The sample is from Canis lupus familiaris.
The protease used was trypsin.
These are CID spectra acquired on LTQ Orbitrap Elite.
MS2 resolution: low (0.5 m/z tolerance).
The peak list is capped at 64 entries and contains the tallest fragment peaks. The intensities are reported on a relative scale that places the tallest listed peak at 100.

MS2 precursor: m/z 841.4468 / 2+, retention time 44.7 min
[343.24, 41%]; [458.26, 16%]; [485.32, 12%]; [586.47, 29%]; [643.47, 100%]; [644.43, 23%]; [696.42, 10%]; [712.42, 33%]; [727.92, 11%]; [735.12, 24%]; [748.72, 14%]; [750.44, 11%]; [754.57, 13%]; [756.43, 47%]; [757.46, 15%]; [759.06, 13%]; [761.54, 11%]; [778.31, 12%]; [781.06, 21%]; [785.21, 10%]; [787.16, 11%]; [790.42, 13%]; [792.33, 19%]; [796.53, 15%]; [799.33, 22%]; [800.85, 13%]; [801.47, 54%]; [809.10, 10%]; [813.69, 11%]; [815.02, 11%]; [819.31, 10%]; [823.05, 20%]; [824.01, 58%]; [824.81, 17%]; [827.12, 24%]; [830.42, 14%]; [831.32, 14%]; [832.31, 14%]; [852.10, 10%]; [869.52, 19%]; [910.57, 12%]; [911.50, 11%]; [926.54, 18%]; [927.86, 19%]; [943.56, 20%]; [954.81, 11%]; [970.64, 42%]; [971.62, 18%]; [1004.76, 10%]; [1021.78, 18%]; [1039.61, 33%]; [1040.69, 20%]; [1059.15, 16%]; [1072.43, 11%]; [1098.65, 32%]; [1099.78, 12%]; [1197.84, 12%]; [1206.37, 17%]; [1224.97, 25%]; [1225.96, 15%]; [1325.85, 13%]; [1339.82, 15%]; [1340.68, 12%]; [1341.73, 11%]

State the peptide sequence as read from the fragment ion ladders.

For precursor m/z 841.4468 and charge 2+: neutral mass 1680.879 Da.

The y-ion series, read from the C-terminus, with a start of 19.018 (water plus a proton):
y? 343.24: +324.22 = residues left unassigned
y? 458.26: +115.02 = D
y? 586.47: +128.21 = K/Q
y? 643.47: +57.00 = G
y? 756.43: +112.96 = L/I
y? 869.52: +113.09 = L/I
y? 970.64: +101.12 = T
y? 1098.65: +128.01 = K/Q
y? 1197.84: +99.19 = V
y? 1325.85: +128.01 = K/Q
MH+ exceeds the last y ion by 356.04, corresponding to residues left unassigned

The b series is read from the N-terminus and starts from a proton (1.007):
b? 485.32: +484.31 = residues left unassigned
b? 712.42: +227.10 = maybe A + R, or K/Q + V, or L/I + N; order not shown
b? 926.54: +214.12 = maybe D + V, or L/I + T; order not shown
b? 1039.61: +113.07 = L/I
b? 1339.82: +300.21 = maybe H + Y, or N + W; order not shown
Gap between the last b ion and the whole peptide (MH+, less water): 324.06 = residues left unassigned

These steps get as far as <356.04>(K/Q)V(K/Q)TLLG(K/Q)D<324.22>, leaving the gaps open. I and L are not distinguished.

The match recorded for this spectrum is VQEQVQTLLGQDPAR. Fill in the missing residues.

356.04 = VQE (calculated 356.170)
324.22 = PAR (calculated 324.191)
Peptide mass: 1680.879 Da (calculated).

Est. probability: 99%
Annotation: y6+ (643.47); y7+ (756.43); y9+ (970.64); y3+ (343.24); b9+ (1039.61); b6+ (712.42); y10+ (1098.65); y5+ (586.47); y6+ iso1 (644.43); b9+ iso1 (1040.69); y8+ (869.52); b8+ (926.54); y9+ iso1 (971.62); y4+ (458.26); y7+ iso1 (757.46); b7-NH3+ (796.53); b12+ (1339.82); y12+ (1325.85); y10+ iso1 (1099.78); b12+ iso1 (1340.68); b4+ (485.32); y11+ (1197.84); y13++ (727.92)